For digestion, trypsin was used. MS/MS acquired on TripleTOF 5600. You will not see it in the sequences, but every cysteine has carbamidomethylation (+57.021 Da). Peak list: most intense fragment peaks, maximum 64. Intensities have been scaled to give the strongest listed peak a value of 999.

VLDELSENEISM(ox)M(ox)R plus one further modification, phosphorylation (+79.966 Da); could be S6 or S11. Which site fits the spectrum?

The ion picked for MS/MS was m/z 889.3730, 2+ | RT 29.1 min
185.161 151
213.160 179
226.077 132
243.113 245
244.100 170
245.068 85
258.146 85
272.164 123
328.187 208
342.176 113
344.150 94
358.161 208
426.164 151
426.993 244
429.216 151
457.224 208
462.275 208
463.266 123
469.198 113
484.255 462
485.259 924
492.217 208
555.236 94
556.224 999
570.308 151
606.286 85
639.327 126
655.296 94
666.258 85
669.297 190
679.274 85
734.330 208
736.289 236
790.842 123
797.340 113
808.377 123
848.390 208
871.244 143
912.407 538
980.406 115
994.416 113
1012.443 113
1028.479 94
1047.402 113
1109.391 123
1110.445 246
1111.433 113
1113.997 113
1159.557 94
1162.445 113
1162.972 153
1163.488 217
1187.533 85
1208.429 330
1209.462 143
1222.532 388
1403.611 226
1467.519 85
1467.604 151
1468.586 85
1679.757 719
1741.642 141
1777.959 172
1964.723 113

Agreement with y4 at 556.224, y7 at 912.407 and b10 at 1222.532 is found for S6 but not for S11. The site is S6, and the peptide is written VLDELS(ph)ENEISM(ox)M(ox)R.

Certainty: 99%
Fragment assignments: 213.16 b2, 328.19 b3, 358.16 internal LDE, 457.22 b4, 469.20 y3, 556.22 y4, 570.31 b5, 639.33 b6-H3PO4, 669.30 y5, 790.84 y13-H3PO4++, 848.39 y7-CH4SO, 912.41 y7, 980.41 b8, 1110.45 y9-H3PO4, 1208.43 y9, 1222.53 b10, 1467.60 y12-H3PO4